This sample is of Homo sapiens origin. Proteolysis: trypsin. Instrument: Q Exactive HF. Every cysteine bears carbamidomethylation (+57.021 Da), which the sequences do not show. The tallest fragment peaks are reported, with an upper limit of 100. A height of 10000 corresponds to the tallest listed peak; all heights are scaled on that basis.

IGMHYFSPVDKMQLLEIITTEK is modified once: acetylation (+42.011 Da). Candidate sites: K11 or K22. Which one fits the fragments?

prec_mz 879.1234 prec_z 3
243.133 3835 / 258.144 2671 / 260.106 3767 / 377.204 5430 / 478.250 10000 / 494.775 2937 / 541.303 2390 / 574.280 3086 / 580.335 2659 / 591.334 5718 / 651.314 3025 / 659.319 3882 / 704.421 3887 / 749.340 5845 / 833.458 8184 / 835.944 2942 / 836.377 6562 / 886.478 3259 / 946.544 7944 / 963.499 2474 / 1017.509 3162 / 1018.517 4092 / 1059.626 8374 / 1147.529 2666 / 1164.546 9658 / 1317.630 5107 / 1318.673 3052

y4 at 478.250, y7 at 833.458 and y9 at 1059.626 will fit K11 but will not fit K22. K11 is the modified position, so the peptide reads IGMHYFSPVDK[+42.0106]MQLLEIITTEK.

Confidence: high
Fragment matches: 377.20 y3 | 478.25 y4 | 591.33 y5 | 704.42 y6 | 833.46 y7 | 946.54 y8 | 1059.63 y9 | 749.34 b6 | 836.38 b7 | 1147.53 b10 | 1317.63 b11 | 659.32 b11²⁺ | 258.14 y2-H2O | 243.13 int LE | 260.11 int MQ